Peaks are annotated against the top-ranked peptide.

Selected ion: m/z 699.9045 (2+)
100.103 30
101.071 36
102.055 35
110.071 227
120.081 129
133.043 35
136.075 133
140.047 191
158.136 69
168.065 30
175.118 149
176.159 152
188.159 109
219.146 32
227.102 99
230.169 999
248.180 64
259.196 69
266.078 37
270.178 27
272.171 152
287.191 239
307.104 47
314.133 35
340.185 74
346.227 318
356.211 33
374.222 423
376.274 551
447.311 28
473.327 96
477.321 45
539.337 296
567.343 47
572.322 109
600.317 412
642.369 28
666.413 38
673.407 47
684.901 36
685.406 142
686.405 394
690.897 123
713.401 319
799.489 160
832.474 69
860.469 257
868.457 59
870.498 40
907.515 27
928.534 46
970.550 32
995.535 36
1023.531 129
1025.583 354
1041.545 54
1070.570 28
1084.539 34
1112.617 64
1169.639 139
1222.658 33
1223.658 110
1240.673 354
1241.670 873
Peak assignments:
* 376.274 = y1
* 539.337 = y2
* 686.405 = y3
* 799.489 = y4
* 928.534 = y5
* 1025.583 = y6
* 1112.617 = y7
* 287.191 = b1
* 374.222 = b2
* 600.317 = b4
* 713.401 = b5
* 860.469 = b6
* 1023.531 = b7
* 356.211 = b2-H2O
* 259.196 = a1
* 346.227 = a2
* 572.322 = a4
* 685.406 = a5
* 832.474 = a6
* 995.535 = a7
* 690.897 = parent-H2O 2+
* 227.102 = int(PE)
* 314.133 = int(SPE)
* 340.185 = int(PEI)
* 102.055 = Imm-E
* 120.081 = Imm-F
* 136.075 = Imm-Y
* 230.169 = tag ion
Best candidate: (tmt)-GSPEIFYK(tmt)
Conf.: 99%
Also possible: none close
Modifications: a TMT 6/10/11-plex tag on the N-terminus and a TMT 6/10/11-plex tag on K8 | Elemental formula: C61[13C]8H105N11[15N]2O17 | Precursor error: -1.1 ppm | Cleavages seen: 7 of 7 | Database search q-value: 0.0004 | From protein: MHD domain-containing protein (NEMVEDRAFT_v1g130881, A7ST88) | Neutral mass: 1397.794 Da

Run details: Sample organism: Nematostella vectensis. The sample was digested using trypsin. MS instrument: Q Exactive.